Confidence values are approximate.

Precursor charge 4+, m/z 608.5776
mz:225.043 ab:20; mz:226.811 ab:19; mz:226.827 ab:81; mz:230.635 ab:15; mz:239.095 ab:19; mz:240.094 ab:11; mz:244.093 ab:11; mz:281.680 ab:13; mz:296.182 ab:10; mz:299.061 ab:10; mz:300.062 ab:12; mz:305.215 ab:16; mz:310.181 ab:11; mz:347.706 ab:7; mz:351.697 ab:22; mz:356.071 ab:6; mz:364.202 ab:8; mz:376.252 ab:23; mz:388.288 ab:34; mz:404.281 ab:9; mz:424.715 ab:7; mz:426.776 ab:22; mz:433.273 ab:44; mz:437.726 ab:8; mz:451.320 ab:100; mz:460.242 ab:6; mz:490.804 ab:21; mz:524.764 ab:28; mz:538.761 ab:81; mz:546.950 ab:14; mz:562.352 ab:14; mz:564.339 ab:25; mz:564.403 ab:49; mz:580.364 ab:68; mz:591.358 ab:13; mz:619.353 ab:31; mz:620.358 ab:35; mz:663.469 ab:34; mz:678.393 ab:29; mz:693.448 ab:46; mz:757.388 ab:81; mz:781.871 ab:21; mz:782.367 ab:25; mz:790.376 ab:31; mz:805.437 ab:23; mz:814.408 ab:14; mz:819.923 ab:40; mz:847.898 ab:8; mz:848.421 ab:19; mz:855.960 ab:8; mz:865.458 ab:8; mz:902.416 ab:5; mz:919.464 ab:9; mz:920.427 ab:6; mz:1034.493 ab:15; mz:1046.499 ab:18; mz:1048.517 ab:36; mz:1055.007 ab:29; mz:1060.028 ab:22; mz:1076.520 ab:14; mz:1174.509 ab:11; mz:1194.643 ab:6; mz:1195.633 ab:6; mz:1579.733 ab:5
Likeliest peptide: (tmtpro)-K(tmtpro)DQFLDNMELERER
ID confidence: 99%
Mods: a TMTpro tag on the N-terminus and a TMTpro tag on K1
Elemental formula: C92[13C]14H173N25[15N]4O33S
Calculated monoisotopic mass: 2430.2822 Da
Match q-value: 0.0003
Source protein: Elongation factor 4 (lepA, P60930)
Residues: 39-52
Observed mass: 2430.281 Da
Residues the ladder does not order: L5-D6, N7-E9, L10-E11, R12-R14
Marked peaks:
230.635: y_3 2+
305.215: tag ion
351.697: y_5 2+
426.776: b_2 2+
490.804: b_3 2+
538.761: y_8 2+
564.339: b_4 2+
678.393: b_6 2+
781.871: y_12-NH3 2+
782.367: y_12-NH3 2+ isotope
790.376: y_12 2+
814.408: y_6-NH3
847.898: y_13 2+
865.458: b_9 2+
1076.520: y_8
1174.509: y_9-NH3

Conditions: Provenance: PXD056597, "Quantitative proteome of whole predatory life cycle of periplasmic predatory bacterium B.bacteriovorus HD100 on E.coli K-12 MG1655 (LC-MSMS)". Species: Bdellovibrio bacteriovorus HD100. Recorded for this sample: strain: HD100 and K-12 MG1655; material: cell pellet; genotype: wild type; medium: Ca/HEPES buffer. Protein digestion was performed with trypsin. The peptides were measured on Orbitrap Fusion Lumos.